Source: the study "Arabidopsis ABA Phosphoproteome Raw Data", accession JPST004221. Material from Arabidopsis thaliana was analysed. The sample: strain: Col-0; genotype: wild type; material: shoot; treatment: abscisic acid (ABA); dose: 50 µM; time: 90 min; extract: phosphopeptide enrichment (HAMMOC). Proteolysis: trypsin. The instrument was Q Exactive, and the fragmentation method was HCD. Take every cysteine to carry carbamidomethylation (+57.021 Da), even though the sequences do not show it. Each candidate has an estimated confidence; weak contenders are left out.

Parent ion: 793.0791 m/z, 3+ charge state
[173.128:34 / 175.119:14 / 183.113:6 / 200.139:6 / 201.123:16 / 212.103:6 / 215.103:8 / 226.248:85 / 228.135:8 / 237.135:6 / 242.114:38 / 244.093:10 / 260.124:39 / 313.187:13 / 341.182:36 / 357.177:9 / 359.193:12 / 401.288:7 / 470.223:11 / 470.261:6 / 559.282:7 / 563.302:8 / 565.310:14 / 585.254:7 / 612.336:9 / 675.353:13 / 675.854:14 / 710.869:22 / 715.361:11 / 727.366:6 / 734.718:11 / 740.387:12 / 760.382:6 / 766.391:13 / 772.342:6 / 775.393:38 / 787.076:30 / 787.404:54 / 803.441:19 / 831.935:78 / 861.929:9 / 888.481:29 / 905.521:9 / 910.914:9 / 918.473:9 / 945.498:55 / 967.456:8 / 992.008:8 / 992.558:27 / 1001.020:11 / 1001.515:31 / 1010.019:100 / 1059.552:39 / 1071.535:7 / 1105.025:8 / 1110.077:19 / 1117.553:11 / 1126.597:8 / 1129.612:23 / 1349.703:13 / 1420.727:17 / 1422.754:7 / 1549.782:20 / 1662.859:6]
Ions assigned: y1 at 175.119, y3 at 401.288, y7 at 905.521, y8 at 992.558, y9 at 1129.612, y9 2+ at 565.310, y11 at 1349.703, y11 2+ at 675.353, y12 at 1420.727, y12 2+ at 710.869, y13 at 1549.782, y13 2+ at 775.393, y14 at 1662.859, y14 2+ at 831.935, y15 2+ at 888.481, y16 2+ at 945.498, y17 2+ at 1010.019, y18 2+ at 1059.552, y19 2+ at 1110.077, y19 3+ at 740.387, b3 at 260.124, b4 at 359.193, b7 at 715.361, y13-H2O 2+ at 766.391, y17-H2O 2+ at 1001.020, y17-NH3 2+ at 1001.515, b3-H2O at 242.114, b4-H2O at 341.182, b5-H2O at 470.223, b6-NH3 at 585.254, p-H2O 3+ at 787.076, p-NH3 3+ at 787.404, int(TV-CO) at 173.128, int(TV-H2O) at 183.113, int(NL-CO) at 200.139, int(TV) at 201.123, int(NL) at 228.135, int(EN) at 244.093, int(ENL) at 357.177, int(ENLI) at 470.261, y11 2+ isotope at 675.854
Top hit: SATVENLIEAGYHSW[Trp->Kynurenin]SNLLLR
Certainty: fairly high
Could also be: -
Chemical formula: C105H165N29O34
Monoisotopic mass: 2376.2074 Da
Bonds covered: 14 of 20
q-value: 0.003
Order not shown by the fragments: S1-A2, G11-Y12, W15-L18